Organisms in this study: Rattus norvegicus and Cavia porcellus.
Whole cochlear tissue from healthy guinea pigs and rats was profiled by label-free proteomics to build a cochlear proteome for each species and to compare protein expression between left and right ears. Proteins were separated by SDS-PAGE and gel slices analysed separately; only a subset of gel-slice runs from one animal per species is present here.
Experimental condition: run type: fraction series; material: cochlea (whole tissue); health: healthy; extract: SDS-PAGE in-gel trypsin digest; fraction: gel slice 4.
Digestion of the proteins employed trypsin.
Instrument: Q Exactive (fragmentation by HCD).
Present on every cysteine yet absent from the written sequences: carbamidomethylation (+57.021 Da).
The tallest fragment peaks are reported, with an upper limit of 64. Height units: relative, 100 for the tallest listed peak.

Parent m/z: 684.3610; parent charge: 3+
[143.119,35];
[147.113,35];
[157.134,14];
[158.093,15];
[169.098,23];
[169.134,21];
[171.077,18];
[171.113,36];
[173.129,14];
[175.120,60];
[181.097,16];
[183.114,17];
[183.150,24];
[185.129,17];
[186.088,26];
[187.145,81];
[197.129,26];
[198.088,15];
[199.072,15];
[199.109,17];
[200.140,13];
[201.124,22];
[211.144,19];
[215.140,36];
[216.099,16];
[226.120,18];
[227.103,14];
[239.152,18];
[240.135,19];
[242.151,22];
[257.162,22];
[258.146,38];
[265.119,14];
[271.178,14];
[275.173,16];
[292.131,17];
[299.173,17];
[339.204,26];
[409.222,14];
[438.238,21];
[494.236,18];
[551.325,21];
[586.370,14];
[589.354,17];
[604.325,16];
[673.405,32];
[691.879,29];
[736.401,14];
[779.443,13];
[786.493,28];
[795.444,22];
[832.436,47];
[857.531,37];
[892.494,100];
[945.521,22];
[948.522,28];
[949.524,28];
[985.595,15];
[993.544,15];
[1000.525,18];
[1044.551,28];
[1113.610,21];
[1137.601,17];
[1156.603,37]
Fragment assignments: y1 +K = 147.113 | y2 +Q = 275.173 | y3 +Y = 438.238 | y4 +I = 551.325 | y6 +LD = 779.443 | y8 +HQ = 1044.551 | y11(2+) +PLQ = 691.879 | b2 +LG = 171.113 | b3 +Q = 299.173 | y2-18 = 257.162 | y2-17 = 258.146 | a2 = 143.119 | a3 = 271.178
Proposed peptides: {"LGQSDPAPLQHQLDIYQK": "99%"}
Modifications: none
Molecular formula: C91H143N25O29
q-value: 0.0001
Protein: transketolase (TKT, H0UT42)
Observed mass: 2050.061 Da
Residues whose order the peaks leave open: L1-G2, S4-A7, P8-Q10, H11-Q12, L13-D14